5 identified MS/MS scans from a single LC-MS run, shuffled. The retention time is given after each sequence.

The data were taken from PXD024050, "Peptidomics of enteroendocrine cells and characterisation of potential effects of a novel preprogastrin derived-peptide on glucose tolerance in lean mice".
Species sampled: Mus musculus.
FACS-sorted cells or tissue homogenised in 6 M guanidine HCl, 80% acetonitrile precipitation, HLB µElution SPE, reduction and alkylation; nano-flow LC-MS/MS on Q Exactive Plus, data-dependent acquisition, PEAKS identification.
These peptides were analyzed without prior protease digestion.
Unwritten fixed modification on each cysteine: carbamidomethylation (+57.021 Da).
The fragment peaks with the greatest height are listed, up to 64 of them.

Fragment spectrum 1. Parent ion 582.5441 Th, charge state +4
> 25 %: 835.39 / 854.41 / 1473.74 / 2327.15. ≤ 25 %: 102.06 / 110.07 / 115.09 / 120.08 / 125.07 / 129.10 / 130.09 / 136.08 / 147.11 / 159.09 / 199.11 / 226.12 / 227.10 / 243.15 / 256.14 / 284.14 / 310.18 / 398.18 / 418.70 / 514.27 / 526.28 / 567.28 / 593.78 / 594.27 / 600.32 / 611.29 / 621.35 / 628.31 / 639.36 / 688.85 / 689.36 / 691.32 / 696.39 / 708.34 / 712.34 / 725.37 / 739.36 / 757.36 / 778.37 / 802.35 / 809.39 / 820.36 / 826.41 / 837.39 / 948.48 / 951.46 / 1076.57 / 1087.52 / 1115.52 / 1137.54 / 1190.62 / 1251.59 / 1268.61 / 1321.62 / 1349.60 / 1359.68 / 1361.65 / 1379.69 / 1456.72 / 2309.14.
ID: DRKNNPEPWNKLGPNEQYK (0.98)
Ion assignments: {"y1": 147.11, "y2": 310.18, "y4": 567.28, "y4++": 284.14, "y6": 778.37, "y7": 835.39, "y8": 948.48, "y9": 1076.57, "y10": 1190.62, "y11++": 688.85, "y12": 1473.74, "b4": 514.27, "b5": 628.31, "b6": 725.37, "b7": 854.41, "b8": 951.46, "b9": 1137.54, "b10": 1251.59, "b11": 1379.69, "y1-H2O": 129.10, "y1-NH3": 130.09, "y12-NH3": 1456.72, "b5-NH3": 611.29, "b6-NH3": 708.34, "b7-NH3": 837.39, "b7-H2O++": 418.70, "a5": 600.32, "a7": 826.41, "precursor": 2327.15, "int PE-CO": 199.11, "int PE": 227.10, "int KN": 243.15, "int PWN": 398.18, "int PWNKL": 639.36, "Imm-E": 102.06, "Imm-Y": 136.08, "Imm-W": 159.09}
Recorded at 36.5 min

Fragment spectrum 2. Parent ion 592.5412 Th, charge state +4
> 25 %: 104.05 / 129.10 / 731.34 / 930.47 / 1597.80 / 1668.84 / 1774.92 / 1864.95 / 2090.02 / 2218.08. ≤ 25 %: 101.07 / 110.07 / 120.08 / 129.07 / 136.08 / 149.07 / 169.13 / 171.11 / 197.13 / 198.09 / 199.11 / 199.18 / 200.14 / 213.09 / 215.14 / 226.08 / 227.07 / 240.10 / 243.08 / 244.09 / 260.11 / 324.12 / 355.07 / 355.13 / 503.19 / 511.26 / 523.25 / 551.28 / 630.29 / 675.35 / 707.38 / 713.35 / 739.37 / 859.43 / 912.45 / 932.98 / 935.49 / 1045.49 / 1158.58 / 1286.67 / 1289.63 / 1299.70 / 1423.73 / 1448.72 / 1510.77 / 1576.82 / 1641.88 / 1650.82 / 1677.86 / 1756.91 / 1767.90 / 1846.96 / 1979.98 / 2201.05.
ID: MQQDPVASSHKIDAKTYREY (0.99)
Ion assignments: {"y4": 630.29, "y5": 731.34, "y6": 859.43, "y7": 930.47, "y8": 1045.49, "y8++": 523.25, "y9": 1158.58, "y10": 1286.67, "y11": 1423.73, "y12": 1510.77, "y13": 1597.80, "y14": 1668.84, "y15": 1767.90, "y16": 1864.95, "y16++": 932.98, "y17": 1979.98, "b2": 260.11, "b4": 503.19, "y7-H2O": 912.45, "y14-H2O": 1650.82, "y16-H2O": 1846.96, "y18-H2O": 2090.02, "y19-H2O": 2218.08, "b2-NH3": 243.08, "int PV-CO": 169.13, "int VA": 171.11, "int PV": 197.13, "int AK": 200.14, "int DP": 213.09, "int QD": 244.09, "Imm-Q": 101.07, "Imm-M": 104.05, "Imm-H": 110.07, "Imm-Y": 136.08}
Recorded at 35.1 min

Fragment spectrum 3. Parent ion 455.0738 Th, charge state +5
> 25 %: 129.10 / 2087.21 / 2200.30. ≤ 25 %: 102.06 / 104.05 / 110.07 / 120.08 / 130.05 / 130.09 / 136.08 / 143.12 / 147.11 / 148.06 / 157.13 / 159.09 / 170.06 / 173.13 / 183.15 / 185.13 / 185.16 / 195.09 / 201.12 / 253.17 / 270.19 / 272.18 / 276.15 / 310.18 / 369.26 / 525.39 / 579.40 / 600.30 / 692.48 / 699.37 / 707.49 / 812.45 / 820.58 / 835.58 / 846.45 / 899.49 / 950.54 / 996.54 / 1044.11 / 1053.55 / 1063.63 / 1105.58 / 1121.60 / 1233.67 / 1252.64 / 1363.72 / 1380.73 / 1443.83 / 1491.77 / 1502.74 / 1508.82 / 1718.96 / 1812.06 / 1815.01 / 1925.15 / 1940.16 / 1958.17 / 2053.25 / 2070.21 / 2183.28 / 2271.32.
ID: ALIRVPLKKMKSIRETMKE (0.99)
Ion assignments: {"y1": 148.06, "y2": 276.15, "y9": 1121.60, "y10": 1252.64, "y11": 1380.73, "y12": 1508.82, "y14": 1718.96, "y17": 2087.21, "y17++": 1044.11, "y18": 2200.30, "b2": 185.13, "y1-H2O": 130.05, "y18-NH3": 2183.28, "a2": 157.13, "precursor": 2271.32, "int SI-CO": 173.13, "int SI": 201.12, "int IR": 270.19, "int IRV": 369.26, "Imm-E": 102.06, "Imm-M": 104.05}
Recorded at 38.2 min

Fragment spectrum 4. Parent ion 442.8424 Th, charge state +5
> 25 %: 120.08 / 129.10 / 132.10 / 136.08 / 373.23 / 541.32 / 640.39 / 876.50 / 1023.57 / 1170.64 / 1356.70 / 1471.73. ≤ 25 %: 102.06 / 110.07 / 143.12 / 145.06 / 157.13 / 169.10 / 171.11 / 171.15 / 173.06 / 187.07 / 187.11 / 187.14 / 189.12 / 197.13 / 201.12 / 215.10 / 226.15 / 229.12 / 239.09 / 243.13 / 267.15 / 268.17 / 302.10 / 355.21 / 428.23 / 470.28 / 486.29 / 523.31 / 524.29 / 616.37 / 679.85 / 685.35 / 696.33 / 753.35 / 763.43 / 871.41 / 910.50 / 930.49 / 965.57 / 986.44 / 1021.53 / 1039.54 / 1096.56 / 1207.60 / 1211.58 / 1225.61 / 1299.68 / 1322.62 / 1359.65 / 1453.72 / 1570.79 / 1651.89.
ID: KMIPAVVDGEFFPRHPKEL (0.99)
Ion assignments: {"y1": 132.10, "y4": 486.29, "y7": 876.50, "y8": 1023.57, "y9": 1170.64, "y10": 1299.68, "y11": 1356.70, "y12": 1471.73, "y13": 1570.79, "b3": 373.23, "b4": 470.28, "b5": 541.32, "b6": 640.39, "y2-H2O": 243.13, "y12-H2O": 1453.72, "b3-H2O": 355.21, "b5-H2O": 523.31, "b5-NH3": 524.29, "int AV-CO": 143.12, "int DG-CO": 145.06, "int PA": 169.10, "int AV": 171.11, "int DG": 173.06, "int GE": 187.07, "int VD-CO": 187.11, "int VD": 215.10, "int PK": 226.15, "int PAV": 268.17, "int DGE": 302.10, "int PRHPK": 616.37, "Imm-E": 102.06, "Imm-H": 110.07, "Imm-F": 120.08}
Recorded at 49.5 min

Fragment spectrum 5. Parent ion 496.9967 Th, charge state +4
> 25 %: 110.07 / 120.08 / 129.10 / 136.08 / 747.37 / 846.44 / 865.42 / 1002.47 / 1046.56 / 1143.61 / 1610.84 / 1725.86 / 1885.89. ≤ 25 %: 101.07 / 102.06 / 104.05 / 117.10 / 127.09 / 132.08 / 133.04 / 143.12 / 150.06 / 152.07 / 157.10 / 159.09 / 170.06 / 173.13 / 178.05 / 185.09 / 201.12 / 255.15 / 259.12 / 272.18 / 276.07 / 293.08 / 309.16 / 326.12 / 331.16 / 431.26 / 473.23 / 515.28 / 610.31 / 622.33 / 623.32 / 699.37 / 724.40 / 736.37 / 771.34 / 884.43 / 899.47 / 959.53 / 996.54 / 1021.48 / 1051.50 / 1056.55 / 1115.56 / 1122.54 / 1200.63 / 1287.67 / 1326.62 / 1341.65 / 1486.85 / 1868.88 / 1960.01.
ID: VCDIRPEIHENYRING (0.99)
Ion assignments: {"y5": 622.33, "y6": 736.37, "y7": 865.42, "y8": 1002.47, "y9": 1115.56, "y11": 1341.65, "y13": 1610.84, "y14": 1725.86, "y15": 1885.89, "y15-NH3": 1868.88, "Imm-E": 102.06, "Imm-H": 110.07, "Imm-C(cam)": 133.04, "Imm-Y": 136.08}
Recorded at 40.6 min